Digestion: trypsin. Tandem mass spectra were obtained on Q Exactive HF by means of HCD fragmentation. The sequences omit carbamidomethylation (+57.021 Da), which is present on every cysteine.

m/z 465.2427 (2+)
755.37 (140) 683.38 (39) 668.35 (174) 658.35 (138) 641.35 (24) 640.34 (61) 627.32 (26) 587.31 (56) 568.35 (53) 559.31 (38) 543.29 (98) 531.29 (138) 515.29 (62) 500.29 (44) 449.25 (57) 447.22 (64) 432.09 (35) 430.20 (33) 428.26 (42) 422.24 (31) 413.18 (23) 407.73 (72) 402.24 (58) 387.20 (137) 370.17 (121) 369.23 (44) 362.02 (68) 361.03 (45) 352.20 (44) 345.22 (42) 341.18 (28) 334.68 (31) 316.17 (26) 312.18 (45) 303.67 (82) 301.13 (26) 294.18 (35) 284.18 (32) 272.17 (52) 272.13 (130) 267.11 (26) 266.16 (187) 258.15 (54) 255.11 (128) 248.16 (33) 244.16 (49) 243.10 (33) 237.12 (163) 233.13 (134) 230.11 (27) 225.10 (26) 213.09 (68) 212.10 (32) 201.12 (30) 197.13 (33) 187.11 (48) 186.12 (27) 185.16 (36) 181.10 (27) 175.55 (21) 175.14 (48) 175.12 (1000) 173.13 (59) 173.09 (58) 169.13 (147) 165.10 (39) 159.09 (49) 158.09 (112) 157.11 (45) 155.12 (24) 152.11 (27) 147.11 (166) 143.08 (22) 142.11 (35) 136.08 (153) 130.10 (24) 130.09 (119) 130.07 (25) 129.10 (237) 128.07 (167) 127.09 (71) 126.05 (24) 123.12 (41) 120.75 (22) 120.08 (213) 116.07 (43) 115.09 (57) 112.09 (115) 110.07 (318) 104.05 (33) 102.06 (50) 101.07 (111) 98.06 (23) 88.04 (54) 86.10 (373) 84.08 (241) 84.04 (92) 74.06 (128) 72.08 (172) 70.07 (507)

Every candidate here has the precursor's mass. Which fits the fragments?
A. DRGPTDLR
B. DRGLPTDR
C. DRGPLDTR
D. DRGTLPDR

D
Matched b and y ion counts: 5 for A, 6 for B, 5 for C and 10 for D.

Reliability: almost certain
Identified fragments:
- immonium P, 70.07
- immonium T, 74.06
- immonium L/I, 86.10
- a1, 88.04
- immonium R-NH3, 112.09
- y1-H2O, 157.11
- y1-NH3, 158.09
- y1, 175.12
- b2-NH3, 255.11
- b2, 272.13
- y3-NH3, 370.17
- y3, 387.20
- y7²⁺, 407.73
- b4-NH3, 413.18
- internal RGTL, 428.26
- b4, 430.20
- y4, 500.29
- a5, 515.29
- b5, 543.29
- b6, 640.34
- y6, 658.35
- b7, 755.37